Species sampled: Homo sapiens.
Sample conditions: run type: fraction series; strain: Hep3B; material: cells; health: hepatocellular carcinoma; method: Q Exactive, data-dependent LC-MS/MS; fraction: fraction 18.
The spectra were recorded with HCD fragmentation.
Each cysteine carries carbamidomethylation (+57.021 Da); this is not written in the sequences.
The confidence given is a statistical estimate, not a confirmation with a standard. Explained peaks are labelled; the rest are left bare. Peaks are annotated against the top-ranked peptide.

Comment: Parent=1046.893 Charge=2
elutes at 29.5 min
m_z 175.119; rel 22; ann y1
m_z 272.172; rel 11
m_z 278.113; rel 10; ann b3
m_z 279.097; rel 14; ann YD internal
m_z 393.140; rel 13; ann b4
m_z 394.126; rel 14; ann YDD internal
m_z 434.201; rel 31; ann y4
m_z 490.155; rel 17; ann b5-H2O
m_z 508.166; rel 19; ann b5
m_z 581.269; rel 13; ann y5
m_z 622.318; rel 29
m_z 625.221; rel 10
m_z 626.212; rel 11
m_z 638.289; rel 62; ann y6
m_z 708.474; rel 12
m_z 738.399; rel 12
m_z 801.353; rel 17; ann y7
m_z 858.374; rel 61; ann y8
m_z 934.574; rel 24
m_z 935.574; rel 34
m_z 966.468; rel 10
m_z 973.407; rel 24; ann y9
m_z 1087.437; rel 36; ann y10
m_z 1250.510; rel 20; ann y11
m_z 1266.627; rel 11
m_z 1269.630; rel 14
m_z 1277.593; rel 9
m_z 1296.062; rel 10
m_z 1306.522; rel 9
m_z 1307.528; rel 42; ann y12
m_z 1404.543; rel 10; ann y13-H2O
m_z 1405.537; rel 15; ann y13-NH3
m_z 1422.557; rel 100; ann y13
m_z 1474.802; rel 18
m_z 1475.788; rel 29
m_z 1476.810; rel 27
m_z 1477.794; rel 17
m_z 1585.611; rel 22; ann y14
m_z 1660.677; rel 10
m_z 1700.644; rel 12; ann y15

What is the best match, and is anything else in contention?
GGYDDYN[Deamidated]GYNDGYGFGSDR
Match confidence: 99%

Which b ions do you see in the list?
b3, b4 and b5.

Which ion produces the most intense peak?
The ion observed at m/z 1422.557 is y13. It represents the last 13 residues (NGYNDGYGFGSDR), charge 1+.

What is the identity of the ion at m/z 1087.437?
The ion observed at m/z 1087.437 is y10. It represents the last 10 residues (NDGYGFGSDR), charge 1+.